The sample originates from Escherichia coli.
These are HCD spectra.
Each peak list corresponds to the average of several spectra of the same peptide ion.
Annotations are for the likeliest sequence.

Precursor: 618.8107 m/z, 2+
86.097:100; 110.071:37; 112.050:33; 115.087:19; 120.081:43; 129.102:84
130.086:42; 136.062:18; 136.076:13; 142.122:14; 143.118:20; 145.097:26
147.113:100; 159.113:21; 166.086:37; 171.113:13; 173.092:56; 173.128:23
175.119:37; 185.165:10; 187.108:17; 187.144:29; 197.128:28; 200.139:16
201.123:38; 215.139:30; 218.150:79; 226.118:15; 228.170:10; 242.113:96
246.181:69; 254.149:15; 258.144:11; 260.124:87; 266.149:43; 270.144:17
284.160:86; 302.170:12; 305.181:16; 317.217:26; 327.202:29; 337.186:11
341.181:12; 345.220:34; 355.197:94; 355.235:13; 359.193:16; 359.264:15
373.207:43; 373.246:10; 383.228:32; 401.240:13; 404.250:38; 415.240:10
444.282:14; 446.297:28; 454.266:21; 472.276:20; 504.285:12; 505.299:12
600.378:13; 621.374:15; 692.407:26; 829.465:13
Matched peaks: y1 +K = 147.113; y3 +TG = 305.181; y1-H2O = 129.102; y1-NH3 = 130.086; y2-NH3 = 187.108; b3-CH4SO = 270.144; b4-CH4SO = 383.228; Imm-L/I = 86.097
Proposed peptides: {"VM(+15.99)SILDAGETGK": "weak, 60%", "other": "weak, 40%"}